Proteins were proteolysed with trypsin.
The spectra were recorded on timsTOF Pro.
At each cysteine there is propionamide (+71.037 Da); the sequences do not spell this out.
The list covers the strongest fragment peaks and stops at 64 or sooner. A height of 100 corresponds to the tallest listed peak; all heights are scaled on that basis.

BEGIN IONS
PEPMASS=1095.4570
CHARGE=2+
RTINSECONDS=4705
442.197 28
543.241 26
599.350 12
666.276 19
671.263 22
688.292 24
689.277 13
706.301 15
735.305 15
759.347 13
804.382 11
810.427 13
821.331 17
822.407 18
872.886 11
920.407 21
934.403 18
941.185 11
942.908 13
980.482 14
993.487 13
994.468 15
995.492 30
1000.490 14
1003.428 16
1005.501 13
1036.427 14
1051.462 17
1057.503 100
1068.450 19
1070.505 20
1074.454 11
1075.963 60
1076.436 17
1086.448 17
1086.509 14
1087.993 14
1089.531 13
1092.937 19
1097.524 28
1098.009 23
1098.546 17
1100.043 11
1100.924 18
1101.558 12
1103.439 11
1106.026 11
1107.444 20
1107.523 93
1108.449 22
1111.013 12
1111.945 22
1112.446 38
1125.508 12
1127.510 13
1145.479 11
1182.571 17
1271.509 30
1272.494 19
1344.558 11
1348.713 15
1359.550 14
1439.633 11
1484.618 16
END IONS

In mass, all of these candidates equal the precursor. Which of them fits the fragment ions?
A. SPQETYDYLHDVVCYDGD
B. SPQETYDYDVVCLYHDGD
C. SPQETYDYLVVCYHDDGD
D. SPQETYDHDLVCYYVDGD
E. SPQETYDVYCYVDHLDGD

Selected: E, SPQETYDVYCYVDHLDGD.

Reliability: high
Interpreted peaks:
m/z 442.20: b4
m/z 543.24: b5
m/z 671.26: y6
m/z 688.29: b6-H2O
m/z 689.28: b6-NH3
m/z 706.30: b6
m/z 821.33: b7
m/z 920.41: b8
m/z 934.40: b15-NH3^2
m/z 942.91: b15^2
m/z 1003.43: y16^2
m/z 1086.45: parent-H2O^2
m/z 1107.44: y9
m/z 1108.45: y9 M+1
m/z 1484.62: y12